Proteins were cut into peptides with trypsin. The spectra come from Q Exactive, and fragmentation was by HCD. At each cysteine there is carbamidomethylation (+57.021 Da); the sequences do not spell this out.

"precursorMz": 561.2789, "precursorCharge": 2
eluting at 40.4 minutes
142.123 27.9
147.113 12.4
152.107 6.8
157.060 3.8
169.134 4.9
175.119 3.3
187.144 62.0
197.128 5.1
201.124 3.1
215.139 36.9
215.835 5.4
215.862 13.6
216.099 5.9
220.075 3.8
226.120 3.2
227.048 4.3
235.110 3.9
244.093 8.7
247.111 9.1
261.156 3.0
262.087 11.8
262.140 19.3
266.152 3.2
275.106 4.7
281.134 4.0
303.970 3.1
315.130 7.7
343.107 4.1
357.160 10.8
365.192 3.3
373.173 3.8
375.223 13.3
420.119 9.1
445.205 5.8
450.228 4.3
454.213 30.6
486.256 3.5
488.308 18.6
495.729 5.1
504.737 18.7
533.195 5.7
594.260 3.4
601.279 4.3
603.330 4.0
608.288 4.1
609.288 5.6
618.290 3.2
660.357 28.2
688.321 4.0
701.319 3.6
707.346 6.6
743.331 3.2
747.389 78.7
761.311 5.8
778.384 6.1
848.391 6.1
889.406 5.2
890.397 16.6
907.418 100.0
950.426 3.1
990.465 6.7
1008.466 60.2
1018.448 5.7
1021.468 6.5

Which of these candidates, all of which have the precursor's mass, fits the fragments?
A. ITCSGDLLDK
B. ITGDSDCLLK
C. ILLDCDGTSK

Choice A, ITCSGDLLDK. Count the b and y ions that match: 12 for A, 6 for B and 3 for C.

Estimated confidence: high, 99%
Fragment assignments: 147.113: y1, 262.140: y2, 375.223: y3, 488.308: y4, 603.330: y5, 660.357: y6, 747.389: y7, 907.418: y8, 454.213: y8++, 1008.466: y9, 504.737: y9++, 215.139: b2, 365.192: y7-H2O++, 889.406: y8-H2O, 890.397: y8-NH3, 445.205: y8-H2O++, 990.465: y9-H2O, 495.729: y9-H2O++, 197.128: b2-H2O, 357.160: b3-H2O, 187.144: a2, 262.087: int. TC, 373.173: int. SGDL, 420.119: int. CSGD